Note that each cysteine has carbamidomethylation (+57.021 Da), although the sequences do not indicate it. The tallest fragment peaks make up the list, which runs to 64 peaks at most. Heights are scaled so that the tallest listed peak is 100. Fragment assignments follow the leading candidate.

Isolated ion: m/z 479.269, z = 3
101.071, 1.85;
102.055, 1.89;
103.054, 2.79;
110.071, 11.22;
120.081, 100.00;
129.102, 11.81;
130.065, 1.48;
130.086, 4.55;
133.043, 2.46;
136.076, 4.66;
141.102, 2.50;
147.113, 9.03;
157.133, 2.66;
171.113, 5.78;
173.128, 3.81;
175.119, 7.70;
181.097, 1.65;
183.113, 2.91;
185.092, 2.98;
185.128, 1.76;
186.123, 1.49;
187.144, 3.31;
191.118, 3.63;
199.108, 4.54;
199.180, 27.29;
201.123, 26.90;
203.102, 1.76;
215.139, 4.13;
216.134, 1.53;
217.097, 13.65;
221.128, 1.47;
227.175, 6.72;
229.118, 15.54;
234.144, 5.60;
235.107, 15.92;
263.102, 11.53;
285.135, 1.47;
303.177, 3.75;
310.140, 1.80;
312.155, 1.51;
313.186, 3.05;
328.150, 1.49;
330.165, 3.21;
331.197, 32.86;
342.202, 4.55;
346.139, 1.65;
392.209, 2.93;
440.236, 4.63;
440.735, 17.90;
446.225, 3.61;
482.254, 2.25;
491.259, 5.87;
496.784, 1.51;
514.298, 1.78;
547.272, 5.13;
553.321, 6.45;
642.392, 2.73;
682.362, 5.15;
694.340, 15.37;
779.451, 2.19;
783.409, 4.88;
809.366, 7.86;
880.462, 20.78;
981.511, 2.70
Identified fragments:
m/z 175.119: y1 +R
m/z 303.177: y2 +Q
m/z 440.236: y3 +H
m/z 553.321: y4 +L
m/z 682.362: y5 +E
m/z 783.409: y6 +T
m/z 392.209: y6++
m/z 880.462: y7 +P
m/z 440.735: y7++
m/z 981.511: y8 +T
m/z 491.259: y8++
m/z 227.175: b2 +IL
m/z 342.202: b3 +D
m/z 482.254: y8-H2O++
m/z 199.180: a2
m/z 310.140: int(PTE-H2O)
m/z 312.155: int(DIT-H2O)
m/z 328.150: int(PTE)
m/z 330.165: int(DIT)
m/z 101.071: Imm-Q
m/z 102.055: Imm-E
m/z 110.071: Imm-H
Match: ILDITPTELHQR
How sure: 0.99
Formula: C63H106N18O20
Calculated mass: 1434.7831 Da
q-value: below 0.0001
Taxon: Aliivibrio salmonicida
Observed mass: 1434.785 Da
Stretches of unproven order: none

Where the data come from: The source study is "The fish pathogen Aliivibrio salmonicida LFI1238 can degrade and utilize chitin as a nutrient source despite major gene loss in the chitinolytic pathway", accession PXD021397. The sample was prepared from Aliivibrio salmonicida LFI1238. The sample: strain: LFI1238; medium: minimal medium with 1% beta-chitin as sole carbon source; time: mid-exponential phase. Proteins were cut into peptides with trypsin. Instrument used: Q Exactive. Fragmentation used: HCD.